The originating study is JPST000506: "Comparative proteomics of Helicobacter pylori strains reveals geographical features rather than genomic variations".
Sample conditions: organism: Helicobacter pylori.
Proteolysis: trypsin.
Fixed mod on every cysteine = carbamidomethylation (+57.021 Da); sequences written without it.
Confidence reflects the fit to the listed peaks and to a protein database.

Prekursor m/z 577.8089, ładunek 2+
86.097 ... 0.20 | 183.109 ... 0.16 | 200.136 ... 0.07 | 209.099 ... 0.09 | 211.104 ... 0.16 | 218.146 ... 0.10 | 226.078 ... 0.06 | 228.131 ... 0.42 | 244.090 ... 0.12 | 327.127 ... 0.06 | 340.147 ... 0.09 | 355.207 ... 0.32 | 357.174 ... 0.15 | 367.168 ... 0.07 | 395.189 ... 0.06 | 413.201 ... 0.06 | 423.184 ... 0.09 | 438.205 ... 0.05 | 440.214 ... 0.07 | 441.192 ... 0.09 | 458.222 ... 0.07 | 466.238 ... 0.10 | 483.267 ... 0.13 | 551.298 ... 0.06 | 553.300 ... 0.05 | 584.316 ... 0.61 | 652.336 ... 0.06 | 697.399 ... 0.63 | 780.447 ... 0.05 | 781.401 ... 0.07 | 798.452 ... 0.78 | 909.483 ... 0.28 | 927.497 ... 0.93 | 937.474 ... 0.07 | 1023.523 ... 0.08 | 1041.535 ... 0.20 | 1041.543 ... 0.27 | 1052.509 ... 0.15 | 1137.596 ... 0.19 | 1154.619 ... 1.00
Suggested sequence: LNETLTQHAK
Estimated confidence: almost certain
Mods: none
Chemical formula: C49H83N15O17
Theoretical neutral mass: 1153.6091 Da
Error: -5.1 ppm
Share of listed intensity explained: 80%
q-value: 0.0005
Neutral mass: 1153.603 Da
Stretches of unproven order: A9-K10
Ions assigned:
218.146  y2+ +AK
355.207  y3+ +H
483.267  y4+ +Q
584.316  y5+ +T
697.399  y6+ +L
798.452  y7+ +T
927.497  y8+ +E
1041.535  y9+ +N
228.131  b2+ +LN
357.174  b3+ +E
458.222  b4+ +T
937.474  b8+
466.238  y4-NH3+
780.447  y7-H2O+
909.483  y8-H2O+
1023.523  y9-H2O+
211.104  b2-NH3+
340.147  b3-NH3+
440.214  b4-H2O+
441.192  b4-NH3+
553.300  b5-H2O+
200.136  a2+
1154.619  p+
86.097  imm. L/I